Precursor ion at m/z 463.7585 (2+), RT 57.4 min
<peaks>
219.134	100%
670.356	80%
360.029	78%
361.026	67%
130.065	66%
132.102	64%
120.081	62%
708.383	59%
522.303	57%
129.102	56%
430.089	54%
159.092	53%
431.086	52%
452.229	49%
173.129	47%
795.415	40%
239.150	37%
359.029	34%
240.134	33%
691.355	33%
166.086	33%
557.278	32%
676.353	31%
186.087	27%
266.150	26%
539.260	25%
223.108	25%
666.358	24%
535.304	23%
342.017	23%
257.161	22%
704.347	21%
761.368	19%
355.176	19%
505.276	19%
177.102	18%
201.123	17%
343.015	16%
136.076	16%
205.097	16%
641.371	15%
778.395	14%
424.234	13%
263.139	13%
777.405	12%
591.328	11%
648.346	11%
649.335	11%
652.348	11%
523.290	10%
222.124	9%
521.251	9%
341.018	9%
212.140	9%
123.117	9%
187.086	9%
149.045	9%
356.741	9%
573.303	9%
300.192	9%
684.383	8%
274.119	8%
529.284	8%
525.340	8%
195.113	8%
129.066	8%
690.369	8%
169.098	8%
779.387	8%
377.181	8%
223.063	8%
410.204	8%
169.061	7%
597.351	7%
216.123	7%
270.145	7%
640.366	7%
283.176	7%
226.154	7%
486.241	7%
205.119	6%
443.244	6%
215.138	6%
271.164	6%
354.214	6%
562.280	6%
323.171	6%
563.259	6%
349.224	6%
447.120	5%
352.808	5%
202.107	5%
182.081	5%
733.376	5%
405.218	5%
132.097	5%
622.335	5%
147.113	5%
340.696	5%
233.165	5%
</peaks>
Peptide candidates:
1) KQPPAWSI (very high, 99%)
Chemical formula: C44H67N11O11
From protein: Selenoprotein P (SELENOP, P49908)
Residues: 29-36
Precursor neutral mass: 925.502 Da
Fragment ions:
132.102: y1 +I
219.134: y2 +S
405.218: y3 +W
573.303: y5 +PA
670.356: y6 +P
257.161: b2 +KQ
354.214: b3 +P
522.303: b5 +PA
708.383: b6 +W
795.415: b7 +S
201.123: y2-H2O
652.348: y6-H2O
239.150: b2-H2O
240.134: b2-NH3
505.276: b5-NH3
690.369: b6-H2O
691.355: b6-NH3
777.405: b7-H2O
778.395: b7-NH3
266.150: int PPA
323.171: int QPP
355.176: int PAW
452.229: int PPAW
539.260: int PPAWS
159.092: imm W

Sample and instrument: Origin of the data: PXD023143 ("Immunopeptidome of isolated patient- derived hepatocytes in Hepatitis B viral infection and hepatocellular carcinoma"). Organism: Homo sapiens. Recorded for this sample: extract: HLA-I bound peptides (immunoprecipitation). Was there a digestion step? No, the peptides were measured without protease treatment. Instrument = Orbitrap Fusion Lumos; fragmentation = HCD.